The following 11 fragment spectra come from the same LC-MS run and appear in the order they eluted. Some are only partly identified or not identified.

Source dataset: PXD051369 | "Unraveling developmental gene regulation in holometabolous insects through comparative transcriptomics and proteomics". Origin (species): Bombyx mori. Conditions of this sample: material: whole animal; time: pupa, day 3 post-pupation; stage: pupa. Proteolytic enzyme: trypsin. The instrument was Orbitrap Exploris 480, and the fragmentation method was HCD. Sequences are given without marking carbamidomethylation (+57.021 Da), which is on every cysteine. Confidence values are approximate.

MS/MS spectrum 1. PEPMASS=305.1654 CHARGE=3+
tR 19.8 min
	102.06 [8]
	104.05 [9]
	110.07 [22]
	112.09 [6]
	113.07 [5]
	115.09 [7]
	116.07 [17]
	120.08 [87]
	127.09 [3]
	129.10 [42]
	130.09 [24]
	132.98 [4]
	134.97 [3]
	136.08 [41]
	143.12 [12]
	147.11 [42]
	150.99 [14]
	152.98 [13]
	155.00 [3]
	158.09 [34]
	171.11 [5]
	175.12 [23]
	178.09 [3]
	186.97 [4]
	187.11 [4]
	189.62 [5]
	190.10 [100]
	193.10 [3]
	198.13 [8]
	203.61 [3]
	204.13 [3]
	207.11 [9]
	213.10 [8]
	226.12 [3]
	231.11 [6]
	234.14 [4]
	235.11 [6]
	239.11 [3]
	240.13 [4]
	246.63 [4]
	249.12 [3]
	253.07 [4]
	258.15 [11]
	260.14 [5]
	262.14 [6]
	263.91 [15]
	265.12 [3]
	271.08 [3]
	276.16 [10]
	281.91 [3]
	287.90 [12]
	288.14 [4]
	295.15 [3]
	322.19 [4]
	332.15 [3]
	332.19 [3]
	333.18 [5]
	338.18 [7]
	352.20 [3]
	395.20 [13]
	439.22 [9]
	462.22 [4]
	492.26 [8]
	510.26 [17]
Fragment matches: -
Putative peptide: not identified

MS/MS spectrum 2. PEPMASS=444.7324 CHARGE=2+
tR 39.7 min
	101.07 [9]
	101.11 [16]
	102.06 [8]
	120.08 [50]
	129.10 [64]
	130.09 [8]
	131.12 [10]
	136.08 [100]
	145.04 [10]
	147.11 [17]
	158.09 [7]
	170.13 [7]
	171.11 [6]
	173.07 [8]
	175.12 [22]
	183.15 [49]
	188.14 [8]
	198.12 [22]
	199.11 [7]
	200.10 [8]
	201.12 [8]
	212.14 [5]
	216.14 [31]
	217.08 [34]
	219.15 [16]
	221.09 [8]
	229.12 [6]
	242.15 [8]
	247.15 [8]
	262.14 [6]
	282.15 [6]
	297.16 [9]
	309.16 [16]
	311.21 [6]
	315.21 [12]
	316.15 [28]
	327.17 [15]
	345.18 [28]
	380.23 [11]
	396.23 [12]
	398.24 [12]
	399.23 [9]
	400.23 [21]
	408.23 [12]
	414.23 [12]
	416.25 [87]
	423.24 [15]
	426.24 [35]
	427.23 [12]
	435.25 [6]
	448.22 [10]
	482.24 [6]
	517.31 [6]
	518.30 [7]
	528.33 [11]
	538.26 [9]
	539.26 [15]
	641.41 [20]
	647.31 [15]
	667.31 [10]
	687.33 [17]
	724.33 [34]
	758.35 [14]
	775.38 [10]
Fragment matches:
101.07	imm(Q)
101.11	imm(K)
129.10	y1-H2O
130.09	y1-NH3
147.11	y1
242.15	b2
262.14	y2
423.24	b4-H2O
448.22	y3
647.31	y5
758.35	y6-NH3
775.38	y6
Putative peptide: IQAQWDK
Confidence: medium, 80%

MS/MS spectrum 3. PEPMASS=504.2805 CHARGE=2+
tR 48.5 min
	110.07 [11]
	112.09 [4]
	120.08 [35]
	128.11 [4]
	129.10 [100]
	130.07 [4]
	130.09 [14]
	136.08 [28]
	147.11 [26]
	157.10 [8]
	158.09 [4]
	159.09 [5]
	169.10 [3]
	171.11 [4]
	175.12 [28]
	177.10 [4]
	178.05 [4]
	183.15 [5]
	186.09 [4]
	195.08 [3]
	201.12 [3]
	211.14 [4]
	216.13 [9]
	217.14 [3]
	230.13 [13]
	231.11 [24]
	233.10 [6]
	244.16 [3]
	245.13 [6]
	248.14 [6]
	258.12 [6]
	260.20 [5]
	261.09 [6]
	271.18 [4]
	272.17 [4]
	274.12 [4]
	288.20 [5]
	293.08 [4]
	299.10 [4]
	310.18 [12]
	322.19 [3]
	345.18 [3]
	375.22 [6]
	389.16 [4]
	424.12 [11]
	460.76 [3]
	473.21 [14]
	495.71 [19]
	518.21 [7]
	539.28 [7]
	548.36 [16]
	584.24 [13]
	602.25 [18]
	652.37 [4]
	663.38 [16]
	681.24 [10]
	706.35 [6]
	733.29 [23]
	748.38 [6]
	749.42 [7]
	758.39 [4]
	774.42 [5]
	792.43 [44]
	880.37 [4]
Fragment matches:
112.09	imm(R-NH3)
120.08	imm(F)
158.09	y1-NH3
175.12	y1
216.13	b2
271.18	y2-NH3
288.20	y2
345.18	b3
460.76	y7^2
548.36	y4
663.38	y5
774.42	y6-H2O
792.43	y6
Putative peptide: SKEDFIIR
Confidence: fairly high, 90%

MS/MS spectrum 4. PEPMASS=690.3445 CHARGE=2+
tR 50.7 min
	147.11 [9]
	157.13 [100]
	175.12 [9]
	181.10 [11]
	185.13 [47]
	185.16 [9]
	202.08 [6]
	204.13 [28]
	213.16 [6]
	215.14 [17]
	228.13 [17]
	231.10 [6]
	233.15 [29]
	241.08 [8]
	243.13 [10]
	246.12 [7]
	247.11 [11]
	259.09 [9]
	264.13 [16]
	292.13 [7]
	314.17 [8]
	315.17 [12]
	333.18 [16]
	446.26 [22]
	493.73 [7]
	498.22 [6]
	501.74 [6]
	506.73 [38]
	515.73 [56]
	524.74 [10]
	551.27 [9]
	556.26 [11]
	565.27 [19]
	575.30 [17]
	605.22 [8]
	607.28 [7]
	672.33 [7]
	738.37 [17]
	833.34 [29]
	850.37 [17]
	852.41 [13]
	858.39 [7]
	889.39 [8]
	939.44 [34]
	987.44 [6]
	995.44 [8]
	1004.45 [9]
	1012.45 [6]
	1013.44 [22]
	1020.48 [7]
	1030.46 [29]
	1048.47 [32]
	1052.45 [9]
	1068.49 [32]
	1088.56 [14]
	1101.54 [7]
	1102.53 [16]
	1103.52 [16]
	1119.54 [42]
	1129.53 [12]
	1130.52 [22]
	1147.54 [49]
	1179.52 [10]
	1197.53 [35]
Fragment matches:
215.14	y2-H2O
233.15	y2
264.13	a2
292.13	b2
515.73	b9-H2O^2
524.74	b9^2
565.27	b10-H2O^2
833.34	b7-NH3
850.37	b7
1020.48	a9
1030.46	b9-H2O
1048.47	b9
1088.56	y10
1119.54	a10
1129.53	b10-H2O
1130.52	b10-NH3
1147.54	b10
Putative peptide: QYTGRDEPTVIT
Confidence: medium, 70%
Likely also present: ALEESNYELEGK (2+), giving y1 147.11, b2 185.13, y2 204.13, b3 314.17, y3 333.18, y4 446.26, y5 575.30, y6 738.37, y7 852.41, y8 939.44, y9 1068.49, y10 1197.53

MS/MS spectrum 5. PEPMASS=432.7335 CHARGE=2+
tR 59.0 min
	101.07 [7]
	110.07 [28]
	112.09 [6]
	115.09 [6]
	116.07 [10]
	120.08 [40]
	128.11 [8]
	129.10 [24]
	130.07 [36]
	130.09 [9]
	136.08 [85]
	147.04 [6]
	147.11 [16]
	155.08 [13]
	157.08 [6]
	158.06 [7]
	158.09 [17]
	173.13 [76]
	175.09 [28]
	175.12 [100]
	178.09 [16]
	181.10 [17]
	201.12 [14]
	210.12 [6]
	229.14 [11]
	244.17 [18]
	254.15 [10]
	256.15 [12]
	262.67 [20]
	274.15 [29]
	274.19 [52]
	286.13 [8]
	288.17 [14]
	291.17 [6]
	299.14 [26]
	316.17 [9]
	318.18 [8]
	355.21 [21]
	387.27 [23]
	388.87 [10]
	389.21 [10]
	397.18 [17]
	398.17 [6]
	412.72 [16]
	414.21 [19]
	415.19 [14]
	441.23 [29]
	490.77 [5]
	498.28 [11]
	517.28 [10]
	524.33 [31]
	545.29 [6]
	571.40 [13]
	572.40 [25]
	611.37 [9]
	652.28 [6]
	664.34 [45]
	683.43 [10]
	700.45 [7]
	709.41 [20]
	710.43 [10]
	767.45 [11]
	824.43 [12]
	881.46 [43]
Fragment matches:
101.07	imm(Q)
112.09	imm(R-NH3)
120.08	imm(F)
158.09	y1-NH3
173.13	a2
175.12	y1
201.12	b2
274.19	y2
389.21	y3
517.28	y4
664.34	y5
Putative peptide: SIFQDVR
Confidence: fairly high, 85%

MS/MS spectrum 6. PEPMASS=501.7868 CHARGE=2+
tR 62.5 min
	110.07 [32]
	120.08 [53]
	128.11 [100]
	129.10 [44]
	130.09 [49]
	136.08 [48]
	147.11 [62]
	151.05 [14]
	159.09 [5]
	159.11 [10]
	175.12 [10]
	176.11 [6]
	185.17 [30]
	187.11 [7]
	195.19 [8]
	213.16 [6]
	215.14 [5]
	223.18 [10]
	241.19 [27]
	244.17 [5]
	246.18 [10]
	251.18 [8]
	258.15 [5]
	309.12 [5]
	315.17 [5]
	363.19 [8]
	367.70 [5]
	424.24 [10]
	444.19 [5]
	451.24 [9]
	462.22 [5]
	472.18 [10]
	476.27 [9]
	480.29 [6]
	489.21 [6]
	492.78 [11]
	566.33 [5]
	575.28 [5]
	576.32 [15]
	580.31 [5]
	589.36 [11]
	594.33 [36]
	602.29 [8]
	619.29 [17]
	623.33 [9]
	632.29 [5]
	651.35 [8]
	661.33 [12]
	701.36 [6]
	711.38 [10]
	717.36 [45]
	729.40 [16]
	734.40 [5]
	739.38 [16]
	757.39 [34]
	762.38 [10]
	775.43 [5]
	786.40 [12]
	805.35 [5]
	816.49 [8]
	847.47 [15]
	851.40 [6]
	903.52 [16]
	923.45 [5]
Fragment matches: -
Putative peptide: no confident match

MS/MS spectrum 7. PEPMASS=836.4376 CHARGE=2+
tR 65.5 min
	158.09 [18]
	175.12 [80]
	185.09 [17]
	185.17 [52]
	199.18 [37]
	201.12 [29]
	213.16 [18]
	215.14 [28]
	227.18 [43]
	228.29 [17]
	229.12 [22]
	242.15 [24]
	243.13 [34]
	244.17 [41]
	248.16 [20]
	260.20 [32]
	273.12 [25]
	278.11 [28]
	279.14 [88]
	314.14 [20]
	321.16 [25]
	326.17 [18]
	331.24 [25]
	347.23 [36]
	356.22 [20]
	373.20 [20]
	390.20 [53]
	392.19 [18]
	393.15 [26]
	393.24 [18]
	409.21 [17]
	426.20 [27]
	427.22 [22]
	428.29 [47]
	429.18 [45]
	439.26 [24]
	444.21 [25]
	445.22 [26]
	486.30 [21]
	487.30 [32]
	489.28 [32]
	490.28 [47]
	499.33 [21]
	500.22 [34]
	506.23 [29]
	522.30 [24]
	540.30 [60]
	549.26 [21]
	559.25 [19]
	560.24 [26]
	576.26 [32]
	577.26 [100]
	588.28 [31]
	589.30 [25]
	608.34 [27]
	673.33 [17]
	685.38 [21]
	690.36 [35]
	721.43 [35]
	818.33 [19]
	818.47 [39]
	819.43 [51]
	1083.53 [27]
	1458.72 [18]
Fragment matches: -
Putative peptide: unidentified

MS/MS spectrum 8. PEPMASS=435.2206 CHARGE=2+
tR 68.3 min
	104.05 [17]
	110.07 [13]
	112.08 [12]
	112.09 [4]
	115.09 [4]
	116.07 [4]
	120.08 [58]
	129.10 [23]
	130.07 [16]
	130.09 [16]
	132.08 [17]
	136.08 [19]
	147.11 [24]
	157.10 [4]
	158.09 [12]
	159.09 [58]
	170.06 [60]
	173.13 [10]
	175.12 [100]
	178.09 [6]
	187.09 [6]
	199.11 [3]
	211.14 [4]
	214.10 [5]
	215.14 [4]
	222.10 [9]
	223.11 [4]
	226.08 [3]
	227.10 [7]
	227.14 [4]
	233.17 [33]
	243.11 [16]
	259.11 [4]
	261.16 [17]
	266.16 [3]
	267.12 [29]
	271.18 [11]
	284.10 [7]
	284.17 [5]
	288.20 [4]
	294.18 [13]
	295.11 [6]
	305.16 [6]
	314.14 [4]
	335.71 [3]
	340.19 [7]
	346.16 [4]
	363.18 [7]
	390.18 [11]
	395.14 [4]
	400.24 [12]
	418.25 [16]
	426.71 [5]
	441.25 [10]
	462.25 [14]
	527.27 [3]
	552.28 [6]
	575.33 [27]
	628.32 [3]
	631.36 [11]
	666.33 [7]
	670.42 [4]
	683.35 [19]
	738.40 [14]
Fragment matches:
104.05	imm(M)
112.09	imm(R-NH3)
136.08	imm(Y)
158.09	y1-NH3
175.12	y1
267.12	a2
295.11	b2
346.16	y3-NH3
363.18	y3
426.71	parent-NH3^2
462.25	y4
575.33	y5
738.40	y6
Putative peptide: MYLVGMR
Confidence: fairly high, 85%

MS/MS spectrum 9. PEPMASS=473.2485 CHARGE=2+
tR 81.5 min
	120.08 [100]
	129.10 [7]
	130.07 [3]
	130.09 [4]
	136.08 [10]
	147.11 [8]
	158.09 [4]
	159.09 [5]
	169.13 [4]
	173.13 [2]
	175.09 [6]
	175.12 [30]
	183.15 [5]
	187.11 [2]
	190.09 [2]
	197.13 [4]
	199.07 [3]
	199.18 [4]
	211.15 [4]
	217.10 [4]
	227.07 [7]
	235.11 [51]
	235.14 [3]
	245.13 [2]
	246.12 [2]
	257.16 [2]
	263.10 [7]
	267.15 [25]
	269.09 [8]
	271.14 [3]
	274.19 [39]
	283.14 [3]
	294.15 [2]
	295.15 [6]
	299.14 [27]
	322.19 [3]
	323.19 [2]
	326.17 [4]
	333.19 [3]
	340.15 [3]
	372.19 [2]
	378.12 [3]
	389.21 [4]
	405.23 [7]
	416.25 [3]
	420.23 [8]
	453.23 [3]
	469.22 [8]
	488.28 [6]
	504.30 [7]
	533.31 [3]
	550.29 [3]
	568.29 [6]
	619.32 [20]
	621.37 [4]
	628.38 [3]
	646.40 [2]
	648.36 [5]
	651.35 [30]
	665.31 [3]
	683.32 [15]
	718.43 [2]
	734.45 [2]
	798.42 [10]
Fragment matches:
120.08	imm(F)
136.08	imm(Y)
158.09	y1-NH3
175.12	y1
257.16	y2-NH3
267.15	a2
274.19	y2
295.15	b2
326.17	y5^2
372.19	y3-NH3
389.21	y3
488.28	y4
651.35	y5
798.42	y6
Putative peptide: FFYVDVR
Confidence: fairly high, 90%

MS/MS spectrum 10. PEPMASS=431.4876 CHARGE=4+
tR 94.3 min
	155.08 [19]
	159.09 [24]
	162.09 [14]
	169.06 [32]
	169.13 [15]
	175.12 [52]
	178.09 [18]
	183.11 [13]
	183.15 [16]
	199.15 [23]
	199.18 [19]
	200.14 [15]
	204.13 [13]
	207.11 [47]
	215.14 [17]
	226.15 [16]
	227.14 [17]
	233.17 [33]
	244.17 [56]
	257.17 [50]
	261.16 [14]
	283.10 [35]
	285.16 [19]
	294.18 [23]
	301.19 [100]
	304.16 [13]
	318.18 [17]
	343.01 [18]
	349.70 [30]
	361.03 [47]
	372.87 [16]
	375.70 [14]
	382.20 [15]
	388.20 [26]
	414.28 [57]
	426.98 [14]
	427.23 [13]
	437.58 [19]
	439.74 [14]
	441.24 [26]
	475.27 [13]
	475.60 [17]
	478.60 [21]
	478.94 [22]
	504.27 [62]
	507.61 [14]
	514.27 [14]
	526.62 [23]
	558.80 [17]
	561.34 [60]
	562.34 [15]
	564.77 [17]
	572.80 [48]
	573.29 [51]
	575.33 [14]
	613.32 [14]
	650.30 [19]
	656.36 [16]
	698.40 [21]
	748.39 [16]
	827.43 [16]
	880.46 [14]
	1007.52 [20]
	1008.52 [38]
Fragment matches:
155.08	int(GP)
169.06	b2-NH3
226.15	y2-H2O
227.14	y2-NH3
244.17	y2
283.10	b3-NH3
301.19	y3
318.18	int(FLG)
349.70	y6^2
388.20	b10^3
414.28	y4
426.98	parent-H2O^4
427.23	parent-NH3^4
437.58	y11^3
439.74	b8-H2O^2
475.27	y12^3
475.60	y12^3 isotope
504.27	b9-H2O^2
561.34	y5
572.80	b10-H2O^2
573.29	b10-NH3^2
698.40	y6
827.43	y7
1007.52	b9-H2O
1008.52	b9-NH3
Putative peptide: QGNLDRVLEHFLGPK
Confidence: high, 98%

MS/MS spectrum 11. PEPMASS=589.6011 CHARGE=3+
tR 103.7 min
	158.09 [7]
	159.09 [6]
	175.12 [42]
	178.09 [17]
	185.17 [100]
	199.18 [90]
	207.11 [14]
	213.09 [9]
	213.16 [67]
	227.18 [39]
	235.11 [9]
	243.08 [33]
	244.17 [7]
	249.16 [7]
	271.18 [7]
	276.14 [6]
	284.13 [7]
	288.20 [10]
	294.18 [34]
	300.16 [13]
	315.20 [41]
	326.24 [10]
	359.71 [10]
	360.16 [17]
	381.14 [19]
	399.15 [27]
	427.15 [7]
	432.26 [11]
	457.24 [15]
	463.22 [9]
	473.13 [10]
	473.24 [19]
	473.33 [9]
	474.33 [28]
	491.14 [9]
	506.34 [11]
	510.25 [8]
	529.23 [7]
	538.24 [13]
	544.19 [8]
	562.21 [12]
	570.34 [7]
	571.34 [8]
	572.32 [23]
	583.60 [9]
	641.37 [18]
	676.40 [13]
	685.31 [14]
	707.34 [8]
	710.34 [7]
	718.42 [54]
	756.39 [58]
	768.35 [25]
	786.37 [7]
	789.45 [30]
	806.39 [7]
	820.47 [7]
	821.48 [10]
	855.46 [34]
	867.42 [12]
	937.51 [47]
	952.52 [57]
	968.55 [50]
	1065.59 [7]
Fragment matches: -
Putative peptide: unknown
Several fragments fit a peptide of similar m/z: LLYAPDFLVK (2+), giving b2 227.18, y4 506.34, y6 718.42, y7 789.45, y8 952.52, y9 1065.59